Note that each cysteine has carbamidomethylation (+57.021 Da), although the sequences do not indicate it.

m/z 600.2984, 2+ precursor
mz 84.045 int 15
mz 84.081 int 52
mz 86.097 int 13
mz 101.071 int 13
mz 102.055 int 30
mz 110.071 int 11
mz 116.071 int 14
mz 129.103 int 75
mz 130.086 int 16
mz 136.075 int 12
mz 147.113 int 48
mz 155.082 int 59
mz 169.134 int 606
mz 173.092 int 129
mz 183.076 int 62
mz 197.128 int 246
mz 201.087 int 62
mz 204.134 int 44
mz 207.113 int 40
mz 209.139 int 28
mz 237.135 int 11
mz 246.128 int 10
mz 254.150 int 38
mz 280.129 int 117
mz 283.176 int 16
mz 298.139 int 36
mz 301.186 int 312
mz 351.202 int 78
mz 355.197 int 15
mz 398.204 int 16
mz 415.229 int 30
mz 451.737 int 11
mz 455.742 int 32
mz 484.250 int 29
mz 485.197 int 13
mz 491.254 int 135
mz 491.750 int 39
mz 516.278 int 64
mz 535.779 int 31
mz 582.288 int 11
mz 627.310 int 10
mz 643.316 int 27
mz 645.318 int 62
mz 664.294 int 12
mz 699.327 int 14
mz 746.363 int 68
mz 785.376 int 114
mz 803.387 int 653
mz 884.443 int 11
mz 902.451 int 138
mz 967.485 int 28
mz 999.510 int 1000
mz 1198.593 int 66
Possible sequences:
- EAPVGTETNPGK: 0.99
Mods: none; Calculated mass: 1198.5830 Da; Error: -0.6 ppm; Cleavages seen: 11 of 11; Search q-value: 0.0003; Residues the ladder does not order: none
Explained peaks:
- imm(E-H2O), 84.045
- imm(K-NH3), 84.081
- a(1), 102.055
- y(1)-H2O, 129.103
- y(1)-NH3, 130.086
- y(1), 147.113
- int. PG, 155.082
- int. PV-CO, 169.134
- a(2), 173.092
- b(2)-H2O, 183.076
- int. PV, 197.128
- b(2), 201.087
- y(2), 204.134
- int. PVG, 254.150
- b(3)-H2O, 280.129
- y(3)-H2O, 283.176
- b(3), 298.139
- y(3), 301.186
- int. PVGT, 355.197
- y(4)-NH3, 398.204
- y(4), 415.229
- y(9)++, 451.737
- y(10)-H2O++, 491.254
- y(10)-NH3++, 491.750
- y(5), 516.278
- y(11)++, 535.779
- y(6)-H2O, 627.310
- y(6), 645.318
- y(7), 746.363
- b(8), 785.376
- y(8), 803.387
- y(9)-H2O, 884.443
- y(9), 902.451
- y(10), 999.510

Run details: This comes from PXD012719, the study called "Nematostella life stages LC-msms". Origin (species): Nematostella vectensis. enzyme=trypsin. The measurements were made on Q Exactive. Fragments with a clear isotope pattern were recalculated as singly charged ions.